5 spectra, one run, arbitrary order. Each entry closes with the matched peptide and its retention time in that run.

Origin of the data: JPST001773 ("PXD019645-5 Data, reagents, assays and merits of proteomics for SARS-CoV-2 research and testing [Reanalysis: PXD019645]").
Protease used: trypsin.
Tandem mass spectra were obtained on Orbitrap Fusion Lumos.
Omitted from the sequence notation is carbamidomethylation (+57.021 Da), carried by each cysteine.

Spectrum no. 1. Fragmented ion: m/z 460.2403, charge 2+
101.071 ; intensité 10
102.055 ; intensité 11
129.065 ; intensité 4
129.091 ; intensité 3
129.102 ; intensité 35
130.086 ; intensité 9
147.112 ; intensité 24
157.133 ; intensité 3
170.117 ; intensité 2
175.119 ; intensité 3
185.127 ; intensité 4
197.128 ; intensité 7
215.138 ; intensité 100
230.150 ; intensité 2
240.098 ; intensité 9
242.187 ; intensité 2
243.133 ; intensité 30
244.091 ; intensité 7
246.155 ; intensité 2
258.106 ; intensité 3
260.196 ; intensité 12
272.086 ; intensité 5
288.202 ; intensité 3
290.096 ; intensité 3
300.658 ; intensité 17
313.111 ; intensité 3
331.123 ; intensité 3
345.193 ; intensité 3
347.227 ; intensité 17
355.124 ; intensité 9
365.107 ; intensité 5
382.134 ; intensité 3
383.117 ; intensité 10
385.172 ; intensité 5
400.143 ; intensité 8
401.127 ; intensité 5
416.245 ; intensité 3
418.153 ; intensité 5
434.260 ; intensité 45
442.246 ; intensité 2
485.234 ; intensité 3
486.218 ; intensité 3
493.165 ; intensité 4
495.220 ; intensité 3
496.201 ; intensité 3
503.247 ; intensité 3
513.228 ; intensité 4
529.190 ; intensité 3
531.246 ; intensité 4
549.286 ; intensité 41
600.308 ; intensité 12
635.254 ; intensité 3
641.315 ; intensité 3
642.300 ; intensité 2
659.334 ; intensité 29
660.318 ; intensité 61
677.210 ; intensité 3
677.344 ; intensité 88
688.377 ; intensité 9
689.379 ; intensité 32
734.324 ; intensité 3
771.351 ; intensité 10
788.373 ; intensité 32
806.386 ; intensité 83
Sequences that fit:
#1 LEQDSSLK | confident, 99%
Fragment annotation: y1+ = 147.112 | y2+ = 260.196 | y3+ = 347.227 | y4+ = 434.260 | y5+ = 549.286 | y6+ = 677.344 | y7+ = 806.386 | b2+ = 243.133 | b4+ = 486.218 | y1-H2O+ = 129.102 | y1-NH3+ = 130.086 | y2-H2O+ = 242.187 | y4-H2O+ = 416.245 | y6-H2O+ = 659.334 | y6-NH3+ = 660.318 | y7-H2O+ = 788.373 | a2+ = 215.138 | internal-EQ-H2O = 240.098 | internal-QD = 244.091 | internal-EQ = 258.106 | internal-DSS-H2O = 272.086 | internal-DSS = 290.096 | internal-QDS-H2O = 313.111 | internal-QDS = 331.123 | internal-QDSS = 418.153 | Imm-Q = 101.071 | Imm-E = 102.055
RT (min): 3.8

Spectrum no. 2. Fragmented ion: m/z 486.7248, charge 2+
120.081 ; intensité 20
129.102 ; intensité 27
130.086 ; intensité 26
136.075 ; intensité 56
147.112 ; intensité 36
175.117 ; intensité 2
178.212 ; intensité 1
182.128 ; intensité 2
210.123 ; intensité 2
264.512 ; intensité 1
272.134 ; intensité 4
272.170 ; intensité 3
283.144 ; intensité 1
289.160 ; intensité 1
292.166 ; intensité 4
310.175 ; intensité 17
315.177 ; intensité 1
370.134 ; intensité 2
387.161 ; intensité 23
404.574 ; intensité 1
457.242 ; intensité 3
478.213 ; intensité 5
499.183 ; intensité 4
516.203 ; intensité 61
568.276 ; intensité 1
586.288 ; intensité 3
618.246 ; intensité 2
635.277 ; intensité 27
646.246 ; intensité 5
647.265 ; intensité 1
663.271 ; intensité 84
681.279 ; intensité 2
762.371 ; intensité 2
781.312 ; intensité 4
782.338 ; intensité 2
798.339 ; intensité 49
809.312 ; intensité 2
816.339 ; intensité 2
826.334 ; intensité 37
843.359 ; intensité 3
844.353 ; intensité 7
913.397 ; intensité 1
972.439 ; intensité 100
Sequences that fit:
#1 RDDEFYK | confident, 99%
Fragment annotation: y1+ = 147.112 | y2+ = 310.175 | y3+ = 457.242 | y4+ = 586.288 | y6+ = 816.339 | b2+ = 272.134 | b3+ = 387.161 | b4+ = 516.203 | b5+ = 663.271 | b6+ = 826.334 | y1-H2O+ = 129.102 | y1-NH3+ = 130.086 | y2-H2O+ = 292.166 | y4-H2O+ = 568.276 | b3-NH3+ = 370.134 | b5-NH3+ = 646.246 | b6-NH3+ = 809.312 | a5+ = 635.277 | a6+ = 798.339 | p-NH3++ = 478.213 | p+ = 972.439 | Imm-F = 120.081 | Imm-Y = 136.075
RT (min): 4.0

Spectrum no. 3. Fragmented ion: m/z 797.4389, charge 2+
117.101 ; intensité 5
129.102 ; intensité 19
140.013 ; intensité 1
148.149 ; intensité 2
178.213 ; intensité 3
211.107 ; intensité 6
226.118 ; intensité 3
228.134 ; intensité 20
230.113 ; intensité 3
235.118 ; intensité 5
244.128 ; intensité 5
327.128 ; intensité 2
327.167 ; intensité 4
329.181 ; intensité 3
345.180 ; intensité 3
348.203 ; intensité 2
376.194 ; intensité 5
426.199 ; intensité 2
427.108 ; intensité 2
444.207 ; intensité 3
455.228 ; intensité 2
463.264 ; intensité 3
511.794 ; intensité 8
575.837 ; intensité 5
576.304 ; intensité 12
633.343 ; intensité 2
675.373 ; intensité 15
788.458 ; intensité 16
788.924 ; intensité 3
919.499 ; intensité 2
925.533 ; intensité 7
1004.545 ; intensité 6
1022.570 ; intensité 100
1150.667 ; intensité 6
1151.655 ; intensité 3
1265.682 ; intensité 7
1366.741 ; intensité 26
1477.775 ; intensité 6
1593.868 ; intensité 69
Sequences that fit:
#1 VQTDKPHLVSLGSGR | confident, 99%
Fragment annotation: y4+ = 376.194 | y6+ = 576.304 | y7+ = 675.373 | y8+ = 788.458 | y9+ = 925.533 | y9++ = 463.264 | y10+ = 1022.570 | y10++ = 511.794 | y11+ = 1150.667 | y11++ = 575.837 | y12+ = 1265.682 | y12++ = 633.343 | y13+ = 1366.741 | b2+ = 228.134 | b3+ = 329.181 | b4+ = 444.207 | b8+ = 919.499 | y10-H2O+ = 1004.545 | y14-NH3+ = 1477.775 | b2-NH3+ = 211.107 | b4-H2O+ = 426.199 | p-NH3++ = 788.924 | p+ = 1593.868 | internal-QT = 230.113 | internal-PH = 235.118 | internal-DK = 244.128 | internal-PHL = 348.203
RT (min): 5.9

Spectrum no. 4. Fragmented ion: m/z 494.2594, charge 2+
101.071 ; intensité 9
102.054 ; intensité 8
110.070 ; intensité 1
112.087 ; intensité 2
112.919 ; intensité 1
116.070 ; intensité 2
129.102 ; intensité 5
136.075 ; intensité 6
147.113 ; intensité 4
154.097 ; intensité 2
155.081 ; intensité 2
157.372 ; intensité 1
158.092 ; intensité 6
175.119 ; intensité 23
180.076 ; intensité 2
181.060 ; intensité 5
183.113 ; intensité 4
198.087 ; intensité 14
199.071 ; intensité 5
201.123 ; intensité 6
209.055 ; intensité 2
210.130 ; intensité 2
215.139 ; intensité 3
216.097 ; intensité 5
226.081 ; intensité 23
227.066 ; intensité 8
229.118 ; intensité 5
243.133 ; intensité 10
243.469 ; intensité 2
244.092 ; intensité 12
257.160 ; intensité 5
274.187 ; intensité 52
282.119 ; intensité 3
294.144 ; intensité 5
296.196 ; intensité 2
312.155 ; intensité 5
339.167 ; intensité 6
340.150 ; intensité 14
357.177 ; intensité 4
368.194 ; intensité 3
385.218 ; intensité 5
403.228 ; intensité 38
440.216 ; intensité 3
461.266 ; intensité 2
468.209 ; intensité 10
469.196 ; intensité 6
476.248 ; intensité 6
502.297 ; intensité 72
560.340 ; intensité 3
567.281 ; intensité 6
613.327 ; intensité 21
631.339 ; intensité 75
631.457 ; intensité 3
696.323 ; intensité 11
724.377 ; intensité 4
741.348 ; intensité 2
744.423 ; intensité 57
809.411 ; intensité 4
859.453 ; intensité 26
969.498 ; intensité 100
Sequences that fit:
#1 QDLEVEVR | confident, 99%
Fragment annotation: y1+ = 175.119 | y2+ = 274.187 | y3+ = 403.228 | y4+ = 502.297 | y5+ = 631.339 | y6+ = 744.423 | y7+ = 859.453 | b2+ = 244.092 | b3+ = 357.177 | y1-NH3+ = 158.092 | y2-NH3+ = 257.160 | y3-H2O+ = 385.218 | y5-H2O+ = 613.327 | b2-H2O+ = 226.081 | b2-NH3+ = 227.066 | b3-H2O+ = 339.167 | b3-NH3+ = 340.150 | b4-H2O+ = 468.209 | b4-NH3+ = 469.196 | b5-H2O+ = 567.281 | b6-H2O+ = 696.323 | a1+ = 101.071 | a2+ = 216.097 | internal-DL-CO = 201.123 | internal-LE-CO = 215.139 | internal-DL = 229.118 | internal-LE = 243.133 | Imm-E = 102.054 | Imm-R-NH3 = 112.087
RT (min): 7.3

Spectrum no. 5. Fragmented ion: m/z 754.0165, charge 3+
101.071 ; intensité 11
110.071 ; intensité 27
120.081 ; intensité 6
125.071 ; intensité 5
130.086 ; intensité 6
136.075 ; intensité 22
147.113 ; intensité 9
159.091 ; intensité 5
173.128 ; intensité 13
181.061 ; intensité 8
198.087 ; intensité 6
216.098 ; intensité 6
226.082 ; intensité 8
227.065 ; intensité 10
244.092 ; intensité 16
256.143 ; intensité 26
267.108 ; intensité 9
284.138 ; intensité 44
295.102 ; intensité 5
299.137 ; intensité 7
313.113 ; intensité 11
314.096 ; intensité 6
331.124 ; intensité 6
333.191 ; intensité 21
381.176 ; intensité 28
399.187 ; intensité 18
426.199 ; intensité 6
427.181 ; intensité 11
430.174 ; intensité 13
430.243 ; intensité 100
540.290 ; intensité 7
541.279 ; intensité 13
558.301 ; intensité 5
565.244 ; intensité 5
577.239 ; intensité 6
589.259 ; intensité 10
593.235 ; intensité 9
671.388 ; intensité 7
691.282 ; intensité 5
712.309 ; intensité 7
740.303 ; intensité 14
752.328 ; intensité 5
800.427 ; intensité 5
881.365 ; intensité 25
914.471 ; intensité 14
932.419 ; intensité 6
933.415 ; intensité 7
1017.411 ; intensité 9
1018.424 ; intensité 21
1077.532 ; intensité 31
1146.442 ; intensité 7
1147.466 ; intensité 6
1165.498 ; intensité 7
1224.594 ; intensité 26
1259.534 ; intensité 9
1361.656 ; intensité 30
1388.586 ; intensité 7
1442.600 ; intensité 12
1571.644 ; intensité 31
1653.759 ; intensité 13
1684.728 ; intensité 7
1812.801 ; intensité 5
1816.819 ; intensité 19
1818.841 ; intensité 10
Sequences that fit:
#1 QDSIYYEHFYNELQPWK | confident, 99%
Fragment annotation: y1+ = 147.113 | y2+ = 333.191 | y3+ = 430.243 | y4+ = 558.301 | y5+ = 671.388 | y6+ = 800.427 | y7+ = 914.471 | y8+ = 1077.532 | y9+ = 1224.594 | y10+ = 1361.656 | y12+ = 1653.759 | y13+ = 1816.819 | b2+ = 244.092 | b3+ = 331.124 | y1-NH3+ = 130.086 | y4-H2O+ = 540.290 | y4-NH3+ = 541.279 | b2-H2O+ = 226.082 | b2-NH3+ = 227.065 | b3-H2O+ = 313.113 | b3-NH3+ = 314.096 | b4-H2O+ = 426.199 | b4-NH3+ = 427.181 | b5-H2O+ = 589.259 | b6-H2O+ = 752.328 | b7-H2O+ = 881.365 | b8-H2O+ = 1018.424 | b9-H2O+ = 1165.498 | b11-H2O+ = 1442.600 | b12-H2O+ = 1571.644 | b13-H2O+ = 1684.728 | a1+ = 101.071 | a2+ = 216.098 | internal-PW-CO = 256.143 | internal-EH = 267.108 | internal-PW = 284.138 | internal-YEHF = 577.239 | internal-YYEH = 593.235 | Imm-H = 110.071 | Imm-F = 120.081 | Imm-Y = 136.075 | Imm-W = 159.091
RT (min): 12.8